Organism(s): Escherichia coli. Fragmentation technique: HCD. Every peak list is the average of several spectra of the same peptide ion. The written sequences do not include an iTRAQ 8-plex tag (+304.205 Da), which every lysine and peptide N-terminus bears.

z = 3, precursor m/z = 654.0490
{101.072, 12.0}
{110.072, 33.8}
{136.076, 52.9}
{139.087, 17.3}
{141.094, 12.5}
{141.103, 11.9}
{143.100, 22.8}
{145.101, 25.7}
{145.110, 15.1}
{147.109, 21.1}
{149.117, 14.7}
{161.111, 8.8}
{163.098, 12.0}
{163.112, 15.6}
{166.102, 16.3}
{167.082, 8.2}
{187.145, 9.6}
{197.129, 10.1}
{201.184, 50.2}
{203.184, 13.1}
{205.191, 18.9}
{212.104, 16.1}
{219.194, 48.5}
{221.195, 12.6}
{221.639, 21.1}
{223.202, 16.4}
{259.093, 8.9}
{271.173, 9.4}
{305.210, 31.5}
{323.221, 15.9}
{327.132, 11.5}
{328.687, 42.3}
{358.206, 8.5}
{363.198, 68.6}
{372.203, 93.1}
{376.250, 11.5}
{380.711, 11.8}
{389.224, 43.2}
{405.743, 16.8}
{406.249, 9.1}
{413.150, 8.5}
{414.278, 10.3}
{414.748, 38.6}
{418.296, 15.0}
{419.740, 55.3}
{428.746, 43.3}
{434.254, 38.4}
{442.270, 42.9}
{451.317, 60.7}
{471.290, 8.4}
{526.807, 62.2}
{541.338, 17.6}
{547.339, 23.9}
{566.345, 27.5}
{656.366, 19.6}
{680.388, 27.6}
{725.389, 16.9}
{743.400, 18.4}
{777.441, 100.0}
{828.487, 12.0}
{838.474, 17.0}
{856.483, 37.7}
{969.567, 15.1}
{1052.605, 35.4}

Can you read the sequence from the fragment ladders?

The precursor ion at m/z 654.0490 carries charge 3+, so its neutral mass is 1959.125 Da.

y series, read from the C-terminus, starting from water plus a proton (19.018):
y1 451.317: +432.299 = K(+304.21)
y2 566.345: +115.028 = D
y3 680.388: +114.043 = N
y4 777.441: +97.053 = P
Step from the last y ion to MH+: 1182.69 = an open gap

The b ladder begins at 1.007 (a proton) and is read from the N-terminus:
b1 442.270: +441.263 = H with the terminal +304.21
b2 541.338: +99.068 = V
b3 656.366: +115.028 = D
b4 743.400: +87.034 = S
b5 856.483: +113.083 = L/I
b6 969.567: +113.084 = L/I

Between the cleavages of b 969.567 and y 777.441, by the precursor mass: 214.13 = tentatively L/I + T, order unknown

From these steps alone: HVDSLL(214.13 Da)PNDK. L is written for L/I.

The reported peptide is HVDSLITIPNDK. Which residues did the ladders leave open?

TI accounts for the 214.13 gap (calc. 214.132).
Total: 1959.125 Da calculated, 1959.125 Da from the precursor.

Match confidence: very high
Fragment ions: 777.441 [y4] | 372.203 [b4++] | 363.198 [b4-H2O++] | 526.807 [b7-H2O++] | 451.317 [y1] | 419.740 [b5-H2O++] | 428.746 [b5++] | 389.224 [y4++] | 442.270 [b1] | 328.687 [b3++] | 856.483 [b5] | 1052.605 [b7-H2O] | 110.072 [H immonium] | 305.210 [intact tag] | 680.388 [y3] | 566.345 [y2] | 221.639 [b1++] | 656.366 [b3] | 743.400 [b4] | 541.338 [b2] | 838.474 [b5-H2O] | 725.389 [b4-H2O] | 212.104 [int PN] | 969.567 [b6] | 828.487 [a5] | 380.711 [y4-NH3++] | 327.132 [int PND] | 414.278 [a1] | 271.173 [b2++]